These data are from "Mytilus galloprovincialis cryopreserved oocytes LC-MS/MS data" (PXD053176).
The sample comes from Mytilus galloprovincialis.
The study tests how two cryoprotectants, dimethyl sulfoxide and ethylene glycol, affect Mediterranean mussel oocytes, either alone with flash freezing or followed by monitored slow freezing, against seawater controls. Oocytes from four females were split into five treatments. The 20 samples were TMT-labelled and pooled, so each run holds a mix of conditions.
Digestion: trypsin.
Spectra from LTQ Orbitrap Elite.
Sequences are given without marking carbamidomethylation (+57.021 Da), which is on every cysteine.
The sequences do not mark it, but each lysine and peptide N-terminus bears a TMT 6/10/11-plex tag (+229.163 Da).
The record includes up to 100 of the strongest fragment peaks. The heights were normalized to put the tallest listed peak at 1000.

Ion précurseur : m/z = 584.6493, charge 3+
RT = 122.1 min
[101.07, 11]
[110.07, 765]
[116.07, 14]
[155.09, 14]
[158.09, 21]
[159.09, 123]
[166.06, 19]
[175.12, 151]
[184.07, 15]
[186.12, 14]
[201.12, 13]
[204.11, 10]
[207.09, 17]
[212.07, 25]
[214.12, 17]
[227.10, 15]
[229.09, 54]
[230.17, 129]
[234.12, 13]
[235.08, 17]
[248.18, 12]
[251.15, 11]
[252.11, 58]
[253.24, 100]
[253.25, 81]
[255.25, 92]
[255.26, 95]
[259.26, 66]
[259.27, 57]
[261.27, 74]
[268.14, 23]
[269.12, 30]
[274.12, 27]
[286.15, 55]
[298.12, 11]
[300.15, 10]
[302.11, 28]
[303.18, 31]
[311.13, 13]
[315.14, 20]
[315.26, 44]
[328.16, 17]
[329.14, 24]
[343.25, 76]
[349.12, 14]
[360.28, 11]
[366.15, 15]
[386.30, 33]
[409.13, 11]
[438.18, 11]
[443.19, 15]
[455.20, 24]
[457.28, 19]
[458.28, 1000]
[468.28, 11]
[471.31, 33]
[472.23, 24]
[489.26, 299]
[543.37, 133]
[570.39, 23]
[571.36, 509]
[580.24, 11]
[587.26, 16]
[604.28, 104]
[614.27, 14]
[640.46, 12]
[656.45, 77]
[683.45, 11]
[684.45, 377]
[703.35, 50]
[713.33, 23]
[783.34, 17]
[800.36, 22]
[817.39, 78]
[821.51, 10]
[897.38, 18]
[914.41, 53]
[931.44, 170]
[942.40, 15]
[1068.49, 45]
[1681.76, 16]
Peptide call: IDILHNNVDWQR [0.99]
Formula: C75[13C]4H123N22[15N]O22
Error: -3.2 ppm
Share of listed intensity explained: 80%
From protein: Large ribosomal subunit protein uL4m (MGAL_10B058486, A0A8B6FPT9)
Organism: Mytilus galloprovincialis
Fragment assignments:
| m/z | ion |
|---|---|
| 101.07 | Imm-Q |
| 110.07 | Imm-H |
| 158.09 | y1-NH3 |
| 159.09 | Imm-W |
| 175.12 | y1 |
| 186.12 | NV-CO internal |
| 214.12 | NV internal |
| 229.09 | NN internal |
| 230.17 | whole tag |
| 251.15 | LH internal |
| 252.11 | HN internal |
| 274.12 | DW-CO internal |
| 286.15 | y2-NH3 |
| 302.11 | DW internal |
| 303.18 | y2 |
| 315.14 | WQ internal |
| 315.26 | a1 |
| 328.16 | NNV internal |
| 329.14 | NVD internal |
| 343.25 | b1 |
| 366.15 | HNN internal |
| 443.19 | NNVD internal |
| 458.28 | b2 |
| 468.28 | b6(2+) |
| 472.23 | y3-NH3 |
| 489.26 | y3 |
| 543.37 | a3 |
| 571.36 | b3 |
| 587.26 | y4-NH3 |
| 604.28 | y4 |
| 656.45 | a4 |
| 684.45 | b4 |
| 703.35 | y5 |
| 800.36 | y6-NH3 |
| 817.39 | y6 |
| 821.51 | b5 |
| 914.41 | y7-NH3 |
| 931.44 | y7 |
| 1068.49 | y8 |